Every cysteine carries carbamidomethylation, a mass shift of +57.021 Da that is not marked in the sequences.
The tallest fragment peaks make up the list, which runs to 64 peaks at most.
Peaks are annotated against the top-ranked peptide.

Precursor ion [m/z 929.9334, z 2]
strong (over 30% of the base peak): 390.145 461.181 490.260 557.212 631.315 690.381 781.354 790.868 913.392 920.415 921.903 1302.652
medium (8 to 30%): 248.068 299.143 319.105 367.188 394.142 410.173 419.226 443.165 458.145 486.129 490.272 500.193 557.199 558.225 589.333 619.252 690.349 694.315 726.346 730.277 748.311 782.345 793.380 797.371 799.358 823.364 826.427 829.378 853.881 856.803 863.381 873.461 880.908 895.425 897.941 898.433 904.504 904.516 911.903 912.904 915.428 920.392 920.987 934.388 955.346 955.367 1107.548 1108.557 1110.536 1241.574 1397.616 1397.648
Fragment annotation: 410.173 is b3 | 490.260 is y4 | 557.212 is b4 | 589.333 is y5 | 690.381 is y6 | 904.504 is y8 | 955.346 is b8 | 1302.652 is y12
Likeliest peptide: VYM[Oxidation]M[Oxidation]PDGETITVSVER
Chance of being right: 0.90
Calculated mass: 1857.8489 Da | Mass error: +1.8 ppm | Bond coverage: 6 of 15 | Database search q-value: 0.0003 | Species: Candidatus Lokiarchaeum | Order taken from the database: V1-M3, P5-E8, T9-I10, S13-R16

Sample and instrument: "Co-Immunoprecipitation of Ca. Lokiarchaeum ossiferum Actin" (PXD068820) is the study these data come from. The analysed material came from Candidatus Lokiarchaeum ossiferum. Sample details: material: formaldehyde-crosslinked cell lysate; treatment: anti-Lokiactin antibody pull-down; extract: immunoprecipitation, on-bead digest. Peptides were produced with trypsin as the protease. Data were collected on timsTOF HT.